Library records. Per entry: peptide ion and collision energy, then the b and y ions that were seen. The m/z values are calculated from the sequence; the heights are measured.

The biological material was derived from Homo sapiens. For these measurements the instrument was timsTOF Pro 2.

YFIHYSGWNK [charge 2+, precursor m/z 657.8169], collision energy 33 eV
311.139  716 "b2"
424.223  621 "b3"
447.235  742 "y3"
504.257  149 "y4"
561.282  554 "b4"
591.289  797 "y5"
724.345  419 "b5"
754.352  918 "y6"
811.377  135 "b6"
868.399  324 "b7"
891.411  999 "y7"
1004.495  283 "y8"
1054.478  540 "b8"

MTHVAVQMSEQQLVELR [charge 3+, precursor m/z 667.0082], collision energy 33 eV
288.203  270 "y2"
315.203  264 "y5++"
370.154  244 "b3"
384.197  65 "b7++"
417.246  589 "y3"
449.717  169 "b8++"
469.223  267 "b4"
493.233  176 "b9++"
507.783  189 "y8++"
516.314  687 "y4"
540.260  329 "b5"
557.755  286 "b10++"
621.784  133 "b11++"
629.398  999 "y5"
639.328  332 "b6"
680.848  199 "y11++"
685.813  185 "b12++"
730.382  124 "y12++"
742.355  339 "b13++"
757.457  208 "y6"
765.901  130 "y13++"
767.387  426 "b7"
856.411  153 "b15++"
885.515  185 "y7"
898.427  247 "b8"
1014.558  137 "y8"
1101.590  133 "y9"
1114.502  33 "b10"
1242.561  36 "b11"

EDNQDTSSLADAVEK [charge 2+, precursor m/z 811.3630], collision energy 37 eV
276.155  657 "y2"
446.261  683 "y4"
487.178  631 "b4"
561.288  605 "y5"
745.409  999 "y7"
832.441  736 "y8"
919.473  342 "y9"
1135.548  894 "y11"

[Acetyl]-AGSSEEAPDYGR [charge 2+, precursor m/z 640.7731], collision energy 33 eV
258.108  661 "b3"
395.204  619 "y3"
474.183  816 "b5"
603.226  281 "b6"
607.283  999 "y5"
678.321  999 "y6"
807.363  774 "y7"
936.406  366 "y8"
1023.438  647 "y9"
1167.491  155 "y11"

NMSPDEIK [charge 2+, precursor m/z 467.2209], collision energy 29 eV
246.091  307 "b2"
260.197  643 "y2"
333.123  267 "b3"
389.239  168 "y3"
430.175  267 "b4"
504.266  129 "y4"
545.202  49 "b5"
601.319  999 "y5"
674.245  143 "b6"
688.351  969 "y6"
787.329  49 "b7"
819.392  54 "y7"